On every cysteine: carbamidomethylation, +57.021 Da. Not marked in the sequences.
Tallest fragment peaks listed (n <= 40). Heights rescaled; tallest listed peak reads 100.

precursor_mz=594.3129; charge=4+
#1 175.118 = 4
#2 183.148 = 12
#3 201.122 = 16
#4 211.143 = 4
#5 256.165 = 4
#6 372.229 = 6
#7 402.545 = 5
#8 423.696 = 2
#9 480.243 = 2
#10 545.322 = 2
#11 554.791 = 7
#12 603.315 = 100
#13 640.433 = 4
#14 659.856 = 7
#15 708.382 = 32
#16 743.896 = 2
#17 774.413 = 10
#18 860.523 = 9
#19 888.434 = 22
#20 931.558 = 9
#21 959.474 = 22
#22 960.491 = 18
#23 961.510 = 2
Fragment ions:
175.118: y1
183.148: internal LP-CO
211.143: internal LP
372.229: y6²⁺
402.545: y10³⁺
480.243: b8²⁺
545.322: b4
554.791: y9²⁺
603.315: y10²⁺
659.856: y11²⁺
708.382: y12²⁺
743.896: y13²⁺
888.434: b7
959.474: b8
Putative peptide: FQRLPMDAPLPSYDDALLRR (probable, 90%)
Modified residues: none; Formula: C106H168N30O30S; Precursor mass error: -1.6 ppm; Share of listed intensity explained: 75%; Bond coverage: 8 of 19; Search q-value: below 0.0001; Protein match: N-acetylmuramate/N-acetylglucosamine kinase (amgK, Q88QT3); Protein positions: 133-152; Residues whose order the peaks leave open: F1-L4, P5-D7, S12-D14, D15-R19

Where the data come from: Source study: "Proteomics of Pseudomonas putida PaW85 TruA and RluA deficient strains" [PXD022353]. This sample is of Pseudomonas putida KT2440 origin. The sample: strain: PaW85 (KT2440 isogenic); material: whole cells; genotype: wild type; medium: M9 glucose + casamino acids; time: mid-log phase. Protein cleavage by trypsin. The instrument used was LTQ Orbitrap XL.